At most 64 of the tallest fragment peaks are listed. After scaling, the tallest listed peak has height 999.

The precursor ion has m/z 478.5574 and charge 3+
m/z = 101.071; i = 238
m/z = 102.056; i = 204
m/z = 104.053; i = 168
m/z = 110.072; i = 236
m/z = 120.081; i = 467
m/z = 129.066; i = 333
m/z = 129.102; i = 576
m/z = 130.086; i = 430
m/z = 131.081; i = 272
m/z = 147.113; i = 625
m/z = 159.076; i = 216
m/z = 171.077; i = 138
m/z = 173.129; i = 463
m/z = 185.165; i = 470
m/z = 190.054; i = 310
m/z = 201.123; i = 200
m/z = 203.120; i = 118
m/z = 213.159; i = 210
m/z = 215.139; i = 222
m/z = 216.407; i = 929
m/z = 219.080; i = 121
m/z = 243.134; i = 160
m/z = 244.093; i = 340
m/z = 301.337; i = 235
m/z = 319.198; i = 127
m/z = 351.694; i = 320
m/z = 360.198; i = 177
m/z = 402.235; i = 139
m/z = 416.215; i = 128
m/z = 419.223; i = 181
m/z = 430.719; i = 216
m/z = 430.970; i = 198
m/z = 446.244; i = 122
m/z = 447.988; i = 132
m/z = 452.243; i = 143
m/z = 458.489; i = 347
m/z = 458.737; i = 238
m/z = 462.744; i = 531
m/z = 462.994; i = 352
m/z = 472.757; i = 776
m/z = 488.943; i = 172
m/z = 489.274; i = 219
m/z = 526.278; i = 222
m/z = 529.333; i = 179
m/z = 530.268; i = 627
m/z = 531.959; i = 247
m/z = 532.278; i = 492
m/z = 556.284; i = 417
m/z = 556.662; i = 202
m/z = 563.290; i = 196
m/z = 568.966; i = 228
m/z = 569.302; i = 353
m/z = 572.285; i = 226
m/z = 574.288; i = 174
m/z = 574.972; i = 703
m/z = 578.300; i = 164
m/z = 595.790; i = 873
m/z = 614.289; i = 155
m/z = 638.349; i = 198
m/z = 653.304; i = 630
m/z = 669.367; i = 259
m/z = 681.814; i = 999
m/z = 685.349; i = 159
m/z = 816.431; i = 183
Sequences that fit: {"AGDMDLEWRQGR": "99%"}
Modified residues: none | Molecular formula: C59H92N20O20S | Theoretical neutral mass: 1432.6517 Da | Share of listed intensity explained: 30% | Bonds covered: 8 of 11 | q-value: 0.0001 | Observed mass: 1432.650 Da
Annotated peaks:
m/z = 101.071; i = 238; label = a2
m/z = 102.056; i = 204; label = immonium E
m/z = 104.053; i = 168; label = immonium M
m/z = 110.072; i = 236; label = ?
m/z = 120.081; i = 467; label = ?
m/z = 129.066; i = 333; label = b2
m/z = 129.102; i = 576; label = ?
m/z = 130.086; i = 430; label = ?
m/z = 131.081; i = 272; label = ?
m/z = 147.113; i = 625; label = ?
m/z = 159.076; i = 216; label = ?
m/z = 171.077; i = 138; label = ?
m/z = 173.129; i = 463; label = ?
m/z = 185.165; i = 470; label = ?
m/z = 190.054; i = 310; label = ?
m/z = 201.123; i = 200; label = ?
m/z = 203.120; i = 118; label = ?
m/z = 213.159; i = 210; label = ?
m/z = 215.139; i = 222; label = ?
m/z = 216.407; i = 929; label = ?
m/z = 219.080; i = 121; label = ?
m/z = 243.134; i = 160; label = ?
m/z = 244.093; i = 340; label = b3
m/z = 301.337; i = 235; label = ?
m/z = 319.198; i = 127; label = ?
m/z = 351.694; i = 320; label = y5^2
m/z = 360.198; i = 177; label = y3
m/z = 402.235; i = 139; label = ?
m/z = 416.215; i = 128; label = y6^2
m/z = 419.223; i = 181; label = ?
m/z = 430.719; i = 216; label = ?
m/z = 430.970; i = 198; label = ?
m/z = 446.244; i = 122; label = ?
m/z = 447.988; i = 132; label = ?
m/z = 452.243; i = 143; label = ?
m/z = 458.489; i = 347; label = ?
m/z = 458.737; i = 238; label = ?
m/z = 462.744; i = 531; label = ?
m/z = 462.994; i = 352; label = ?
m/z = 472.757; i = 776; label = y7^2
m/z = 488.943; i = 172; label = ?
m/z = 489.274; i = 219; label = ?
m/z = 526.278; i = 222; label = ?
m/z = 529.333; i = 179; label = ?
m/z = 530.268; i = 627; label = y8^2
m/z = 531.959; i = 247; label = ?
m/z = 532.278; i = 492; label = ?
m/z = 556.284; i = 417; label = ?
m/z = 556.662; i = 202; label = ?
m/z = 563.290; i = 196; label = ?
m/z = 568.966; i = 228; label = ?
m/z = 569.302; i = 353; label = ?
m/z = 572.285; i = 226; label = ?
m/z = 574.288; i = 174; label = ?
m/z = 574.972; i = 703; label = ?
m/z = 578.300; i = 164; label = ?
m/z = 595.790; i = 873; label = y9^2
m/z = 614.289; i = 155; label = ?
m/z = 638.349; i = 198; label = ?
m/z = 653.304; i = 630; label = y10^2
m/z = 669.367; i = 259; label = ?
m/z = 681.814; i = 999; label = y11^2
m/z = 685.349; i = 159; label = y5-NH3
m/z = 816.431; i = 183; label = ?
Likely co-fragmented peptide: ASLENTFIHNTGK [z=3] - y1 147.113, b2 159.076, y4 419.223, y5 556.284, y6 669.367, y7 816.431

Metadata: The sample derives from Mus musculus. Protease for the digest: trypsin. Spectra from Q Exactive HF, fragmentation method HCD.